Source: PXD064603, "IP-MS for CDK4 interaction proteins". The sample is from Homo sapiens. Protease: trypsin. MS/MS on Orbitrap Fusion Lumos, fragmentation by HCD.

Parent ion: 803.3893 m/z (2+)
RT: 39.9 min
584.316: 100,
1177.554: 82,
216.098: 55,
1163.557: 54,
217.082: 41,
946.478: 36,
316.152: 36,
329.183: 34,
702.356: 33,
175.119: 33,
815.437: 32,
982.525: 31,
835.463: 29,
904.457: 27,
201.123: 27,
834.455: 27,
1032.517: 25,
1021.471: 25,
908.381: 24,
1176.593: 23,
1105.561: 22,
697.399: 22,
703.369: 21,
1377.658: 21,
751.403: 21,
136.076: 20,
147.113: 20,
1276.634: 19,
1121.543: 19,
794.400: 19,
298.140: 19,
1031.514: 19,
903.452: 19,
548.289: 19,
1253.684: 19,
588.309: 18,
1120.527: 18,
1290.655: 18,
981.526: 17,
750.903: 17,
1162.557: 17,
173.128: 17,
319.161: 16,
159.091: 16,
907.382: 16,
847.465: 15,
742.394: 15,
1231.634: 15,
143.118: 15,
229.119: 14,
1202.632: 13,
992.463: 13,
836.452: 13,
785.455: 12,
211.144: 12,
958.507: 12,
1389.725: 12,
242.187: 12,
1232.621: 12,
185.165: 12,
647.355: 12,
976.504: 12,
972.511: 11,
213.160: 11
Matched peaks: {"y1 +R": 175.119, "y5": 588.309, "y6 +N": 702.356, "y7 +L": 815.437, "y8 +M": 946.478, "y9 +C[Propionamide]": 1120.527, "y10 +G": 1177.554, "y12 +SL": 1377.658, "b2 +EV": 229.119, "b3 +S": 316.152, "b3-H2O": 298.140, "a2": 201.123}
Ranked matches:
- EVSLGC[Propionamide]MLNGQEVR, 0.90
Modifications: propionamide on C6
Molecular formula: C65H112N20O23S2
Calculated monoisotopic mass: 1604.7651 Da
Precursor error: -0.6 ppm
Intensity explained: 25%
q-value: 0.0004
Protein: Beta-2-syntrophin (SNTB2, Q13425)
Protein positions: 445-458